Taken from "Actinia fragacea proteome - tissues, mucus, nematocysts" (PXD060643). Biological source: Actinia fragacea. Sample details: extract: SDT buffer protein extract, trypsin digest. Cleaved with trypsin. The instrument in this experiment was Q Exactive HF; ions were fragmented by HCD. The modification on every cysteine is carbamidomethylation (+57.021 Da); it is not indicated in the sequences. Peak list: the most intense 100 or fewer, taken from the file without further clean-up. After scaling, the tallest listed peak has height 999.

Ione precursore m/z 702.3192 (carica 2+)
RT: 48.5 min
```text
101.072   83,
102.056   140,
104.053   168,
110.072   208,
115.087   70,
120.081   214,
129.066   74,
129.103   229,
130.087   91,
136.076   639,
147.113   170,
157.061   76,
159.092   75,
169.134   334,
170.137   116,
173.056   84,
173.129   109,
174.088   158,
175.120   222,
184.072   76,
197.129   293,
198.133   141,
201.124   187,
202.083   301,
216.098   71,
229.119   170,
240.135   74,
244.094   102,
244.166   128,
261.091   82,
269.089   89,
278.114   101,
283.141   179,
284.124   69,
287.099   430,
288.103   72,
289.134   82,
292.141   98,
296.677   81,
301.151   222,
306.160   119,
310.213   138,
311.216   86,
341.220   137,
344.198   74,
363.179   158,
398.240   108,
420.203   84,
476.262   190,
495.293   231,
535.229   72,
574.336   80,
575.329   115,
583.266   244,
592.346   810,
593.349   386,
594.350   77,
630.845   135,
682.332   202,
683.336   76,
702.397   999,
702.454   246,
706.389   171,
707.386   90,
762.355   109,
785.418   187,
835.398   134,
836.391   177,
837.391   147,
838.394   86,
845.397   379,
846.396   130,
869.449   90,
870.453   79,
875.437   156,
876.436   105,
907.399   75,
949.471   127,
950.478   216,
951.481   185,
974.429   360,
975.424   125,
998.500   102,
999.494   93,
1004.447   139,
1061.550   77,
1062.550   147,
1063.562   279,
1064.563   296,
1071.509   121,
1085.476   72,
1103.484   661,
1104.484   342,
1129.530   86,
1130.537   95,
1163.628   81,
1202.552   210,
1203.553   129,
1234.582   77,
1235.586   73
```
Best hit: NSVEEYVYNMR
Est. probability: 99%
Modifications: none
Elemental formula: C60H90N16O21S
Monoisotopic mass: 1402.6187 Da
Explained intensity: 28%
Backbone bonds with an ion: 8 of 10
Measured neutral mass: 1402.624 Da
Labelled peaks: 102.056 (imm. E) | 104.053 (imm. M) | 136.076 (imm. Y) | 174.088 (a2) | 175.120 (y1) | 184.072 (b2-H2O) | 202.083 (b2) | 283.141 (b3-H2O) | 284.124 (b3-NH3) | 289.134 (y2-NH3) | 301.151 (b3) | 306.160 (y2) | 420.203 (y3) | 583.266 (y4) | 682.332 (y5) | 683.336 (y5+i) | 845.397 (y6) | 846.396 (y6+i) | 1085.476 (y8-H2O) | 1103.484 (y8) | 1104.484 (y8+i) | 1202.552 (y9) | 1203.553 (y9+i)